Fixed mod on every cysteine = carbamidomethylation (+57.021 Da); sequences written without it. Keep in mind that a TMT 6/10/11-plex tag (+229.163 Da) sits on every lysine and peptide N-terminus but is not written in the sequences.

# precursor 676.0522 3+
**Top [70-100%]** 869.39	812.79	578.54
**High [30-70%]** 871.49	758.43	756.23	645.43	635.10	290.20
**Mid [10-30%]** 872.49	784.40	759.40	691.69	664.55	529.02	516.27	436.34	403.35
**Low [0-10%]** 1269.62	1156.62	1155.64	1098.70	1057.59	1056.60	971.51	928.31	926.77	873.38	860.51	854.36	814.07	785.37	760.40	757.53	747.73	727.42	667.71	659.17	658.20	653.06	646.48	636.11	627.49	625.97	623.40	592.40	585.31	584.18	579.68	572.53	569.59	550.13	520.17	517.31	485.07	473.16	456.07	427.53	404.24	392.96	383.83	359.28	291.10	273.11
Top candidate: EGPASLSGQVLIELLDR
Probability: 0.99
Modifications: only the fixed ones | Molecular formula: C86[13C]4H153N22[15N]O29 | Calculated mass: 2025.1309 Da | Bond coverage: 11 of 16 | Source protein: Ribosomal RNA-processing protein 42 (PAPYR_3831, A0ABQ8URE8) | Residues whose order the peaks leave open: G2-P3, S5-L6, S7-G8, V10-L11, D16-R17
Interpreted peaks:
y2-17: 273.11
y2: 290.20
b1: 359.28
y3: 403.35
y3 iso1: 404.24
y7^2 or b7^2: 436.34
y4: 516.27
b9^2: 529.02
y10^2 or b10^2: 578.54
b4: 584.18
b4 iso1: 585.31
b11^2: 635.10
y5: 645.43
y5 iso1: 646.48
b12^2: 691.69
b13^2: 756.23
y14^2: 757.53
y6: 758.43
y6 iso1: 759.40
b6: 784.40
b6 iso1: 785.37
b14^2: 812.79
b15^2: 869.39
y7 or b7: 871.49
b9: 1056.60
b9 iso1: 1057.59
y9: 1098.70

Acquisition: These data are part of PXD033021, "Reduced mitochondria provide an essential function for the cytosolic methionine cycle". The sample originates from Paratrimastix pyriformis. Conditions of this sample: material: cells; tmt channels: differential centrifugation subcellular fractions (LOPIT). The protein sample was treated with trypsin for digestion. Spectra were recorded on Orbitrap Fusion using CID fragmentation. Fragment tolerance: 0.5 m/z.